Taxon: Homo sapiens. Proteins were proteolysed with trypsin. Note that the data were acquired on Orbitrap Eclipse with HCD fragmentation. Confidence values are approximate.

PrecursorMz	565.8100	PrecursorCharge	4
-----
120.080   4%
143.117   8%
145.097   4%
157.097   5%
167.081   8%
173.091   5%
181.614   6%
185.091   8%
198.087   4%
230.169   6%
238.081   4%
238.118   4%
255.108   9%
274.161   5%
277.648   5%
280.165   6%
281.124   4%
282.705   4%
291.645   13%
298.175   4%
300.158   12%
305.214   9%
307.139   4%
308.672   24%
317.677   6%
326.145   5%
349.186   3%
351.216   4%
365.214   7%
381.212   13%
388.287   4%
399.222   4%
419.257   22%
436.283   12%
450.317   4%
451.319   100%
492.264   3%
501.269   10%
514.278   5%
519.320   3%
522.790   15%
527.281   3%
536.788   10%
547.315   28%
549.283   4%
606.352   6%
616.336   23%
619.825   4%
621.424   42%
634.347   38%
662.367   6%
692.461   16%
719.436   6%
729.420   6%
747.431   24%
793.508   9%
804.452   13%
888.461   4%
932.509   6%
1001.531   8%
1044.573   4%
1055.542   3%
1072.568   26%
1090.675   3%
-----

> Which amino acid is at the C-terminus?
K = lysine.

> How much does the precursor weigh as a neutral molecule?
Using (m/z − 1.00728) × 4, the mass is 2259.211 Da.

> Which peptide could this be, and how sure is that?
[TMTpro]-NQSLGQS[Phospho]APSLTAGLK[TMTpro]
Posterior probability: 99%

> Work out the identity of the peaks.
451.319	y1
282.705	y2^2+
621.424	y3
692.461	y4
793.508	y5
1090.675	y8
419.257	b1
547.315	b2
634.347	b3
747.431	b4
804.452	b5
932.509	b6
616.336	b3-H2O
729.420	b4-H2O
1001.531	b7-H3PO4
1072.568	b8-H3PO4
519.320	a2
606.352	a3
719.436	a4
145.097	int. TA-CO
157.097	int. PS-CO
167.081	int. PS-H2O
173.091	int. TA
185.091	int. PS
280.165	int. PSL-H2O
298.175	int. PSL
399.222	int. PSLT
527.281	int. PSLTAG
305.214	whole tag

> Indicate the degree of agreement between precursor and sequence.
Calculated m/z 565.8103 implies an error of -0.5 ppm.